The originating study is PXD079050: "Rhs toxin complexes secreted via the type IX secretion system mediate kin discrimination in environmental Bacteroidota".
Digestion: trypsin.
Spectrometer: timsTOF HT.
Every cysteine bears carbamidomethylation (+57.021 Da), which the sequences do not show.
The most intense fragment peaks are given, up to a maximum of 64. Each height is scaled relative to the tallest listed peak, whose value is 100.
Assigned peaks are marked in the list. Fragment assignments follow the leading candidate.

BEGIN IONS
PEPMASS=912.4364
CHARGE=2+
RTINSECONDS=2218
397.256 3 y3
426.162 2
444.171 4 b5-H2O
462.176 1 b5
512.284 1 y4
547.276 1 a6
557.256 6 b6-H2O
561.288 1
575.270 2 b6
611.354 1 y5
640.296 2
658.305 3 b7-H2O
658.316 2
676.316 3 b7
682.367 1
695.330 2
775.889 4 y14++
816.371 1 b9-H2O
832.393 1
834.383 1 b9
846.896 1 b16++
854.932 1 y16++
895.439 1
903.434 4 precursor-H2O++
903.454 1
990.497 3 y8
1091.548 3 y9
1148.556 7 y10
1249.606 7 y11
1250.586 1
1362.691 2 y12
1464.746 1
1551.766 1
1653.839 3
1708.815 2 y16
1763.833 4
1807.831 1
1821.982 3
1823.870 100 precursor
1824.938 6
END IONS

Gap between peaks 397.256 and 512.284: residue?
The gap amounts to 115.028; the matching residue is asparagine (N) with deamidation at residue mass 115.027.

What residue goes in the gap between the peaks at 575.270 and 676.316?
Here the gap is 101.046, a match for threonine (T) with its residue mass of 101.048.

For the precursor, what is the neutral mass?
Computed: 1822.858 Da. Method: (m/z − 1.00728) × 2.

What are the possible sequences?
N[Deamidated]GTSTITGTYTDVN[Deamidated]HKL - near certain

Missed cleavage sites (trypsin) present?
The sequence shows 1: after K16.